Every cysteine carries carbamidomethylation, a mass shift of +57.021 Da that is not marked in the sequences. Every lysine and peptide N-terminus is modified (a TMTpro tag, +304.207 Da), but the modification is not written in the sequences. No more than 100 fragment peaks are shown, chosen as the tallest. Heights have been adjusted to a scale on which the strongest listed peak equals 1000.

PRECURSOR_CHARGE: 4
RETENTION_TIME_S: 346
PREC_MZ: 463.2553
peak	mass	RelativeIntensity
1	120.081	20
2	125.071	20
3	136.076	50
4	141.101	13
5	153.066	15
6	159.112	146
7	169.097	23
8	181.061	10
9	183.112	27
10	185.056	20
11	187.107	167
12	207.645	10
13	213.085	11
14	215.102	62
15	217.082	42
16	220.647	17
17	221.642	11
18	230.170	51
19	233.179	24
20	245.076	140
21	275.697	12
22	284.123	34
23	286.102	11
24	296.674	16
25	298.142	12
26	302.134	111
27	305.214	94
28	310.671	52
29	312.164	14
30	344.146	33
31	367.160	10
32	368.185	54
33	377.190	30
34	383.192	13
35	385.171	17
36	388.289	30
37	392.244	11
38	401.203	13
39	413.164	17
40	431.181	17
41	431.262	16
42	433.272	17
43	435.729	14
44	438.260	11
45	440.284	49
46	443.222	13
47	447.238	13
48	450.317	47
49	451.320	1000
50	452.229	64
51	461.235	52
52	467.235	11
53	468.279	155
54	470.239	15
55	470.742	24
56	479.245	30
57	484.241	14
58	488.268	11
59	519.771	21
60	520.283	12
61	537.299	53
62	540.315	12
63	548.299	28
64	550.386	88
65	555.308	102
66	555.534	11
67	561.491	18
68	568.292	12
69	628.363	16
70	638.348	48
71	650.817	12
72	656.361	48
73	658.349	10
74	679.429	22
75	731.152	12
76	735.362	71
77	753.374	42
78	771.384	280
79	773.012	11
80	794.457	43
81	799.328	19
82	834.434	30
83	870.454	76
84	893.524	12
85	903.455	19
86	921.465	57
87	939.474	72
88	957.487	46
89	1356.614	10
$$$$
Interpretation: YSTDVSVDEVK
Confidence: high
PTMs: only the fixed ones
Error: -2.4 ppm
Intensity explained: 71%
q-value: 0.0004
Assigned peaks: 136.076 [imm Y] | 159.112 [internal VS-CO] | 169.097 [internal VS-H2O] | 187.107 [internal VS] | 215.102 [internal DV] | 217.082 [internal TD] | 245.076 [internal DE] | 275.697 [y2^2] | 284.123 [internal DVS-H2O] | 302.134 [internal DVS] | 305.214 [tag ion] | 344.146 [internal VDE] | 401.203 [internal DVSV] | 438.260 [y5-H2O^2] | 440.284 [a1] | 451.320 [y1] | 468.279 [b1] | 537.299 [b2-H2O] | 540.315 [y7^2] | 550.386 [y2] | 555.308 [b2] | 628.363 [a3] | 638.348 [b3-H2O] | 656.361 [b3] | 679.429 [y3] | 753.374 [b4-H2O] | 771.384 [b4] | 794.457 [y4] | 870.454 [b5] | 893.524 [y5] | 939.474 [b6-H2O] | 957.487 [b6]

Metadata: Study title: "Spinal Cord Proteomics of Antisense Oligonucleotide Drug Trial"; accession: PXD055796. organism=Homo sapiens. Proteins were cut into peptides with trypsin. The instrument in this experiment was Orbitrap Astral; ions were fragmented by HCD.